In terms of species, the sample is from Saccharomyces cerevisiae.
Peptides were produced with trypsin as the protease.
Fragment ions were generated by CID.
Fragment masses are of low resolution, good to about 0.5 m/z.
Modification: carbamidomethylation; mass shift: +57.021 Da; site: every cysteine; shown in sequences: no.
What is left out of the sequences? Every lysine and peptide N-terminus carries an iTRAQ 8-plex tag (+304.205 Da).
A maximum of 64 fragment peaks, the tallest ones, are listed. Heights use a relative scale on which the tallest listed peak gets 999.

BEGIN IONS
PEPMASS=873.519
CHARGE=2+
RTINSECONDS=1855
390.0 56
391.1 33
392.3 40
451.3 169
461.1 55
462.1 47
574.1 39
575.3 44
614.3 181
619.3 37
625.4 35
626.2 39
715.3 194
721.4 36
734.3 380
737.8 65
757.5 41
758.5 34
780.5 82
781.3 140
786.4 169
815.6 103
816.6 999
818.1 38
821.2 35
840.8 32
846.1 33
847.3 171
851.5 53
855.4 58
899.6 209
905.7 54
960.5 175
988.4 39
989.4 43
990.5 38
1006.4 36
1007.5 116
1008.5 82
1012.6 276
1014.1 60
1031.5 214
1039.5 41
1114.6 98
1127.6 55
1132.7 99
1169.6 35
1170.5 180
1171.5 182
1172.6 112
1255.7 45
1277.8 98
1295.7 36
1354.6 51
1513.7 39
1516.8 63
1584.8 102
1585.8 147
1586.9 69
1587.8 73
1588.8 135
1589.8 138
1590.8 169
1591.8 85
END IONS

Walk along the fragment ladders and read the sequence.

Precursor: m/z 873.519; charge: 2+; neutral mass: 1745.023 Da.

y ladder, starting at 19.018 for water plus a proton, read from the C-terminus:
y1 451.3: +432.3 = K(+304.21)
y2 614.3: +163.0 = Y
y3 715.3: +101.0 = T
y4 786.4: +71.1 = A
y5 899.6: +113.2 = L/I
y6 1012.6: +113.0 = L/I
y7 1127.6: +115.0 = D
y8 1255.7: +128.1 = Q
y9 1354.6: +98.9 = V
From: last y ion; to: whole peptide (MH+); difference: 391.4 = S with the terminal +304.21

b fragments, read from the N-terminus, starting with one proton (1.007):
b1 392.3: +391.3 = S with the terminal +304.21
b3 619.3: +227.0 = a mass that would fit A + R, or L/I + N, or Q + V
b4 734.3: +115.0 = D
b5 847.3: +113.0 = L/I
b6 960.5: +113.2 = L/I
b7 1031.5: +71.0 = A
b8 1132.7: +101.2 = T
b9 1295.7: +163.0 = Y
The last b ion falls 432.3 short of MH+ minus water, which corresponds to K(+304.21)

SVQDILATYK, calculated mass 1745.018 Da, is the peptide that was matched. Caveat: nothing in these steps tells L from I.

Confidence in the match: secure, 99%
Fragment annotation:
- 392.3: b1
- 451.3: y1
- 614.3: y2
- 619.3: b3
- 715.3: y3
- 734.3: b4
- 786.4: y4
- 847.3: b5
- 899.6: y5
- 960.5: b6
- 1012.6: y6
- 1031.5: b7
- 1114.6: b8-18
- 1127.6: y7
- 1132.7: b8
- 1255.7: y8
- 1277.8: b9-18
- 1295.7: b9
- 1354.6: y9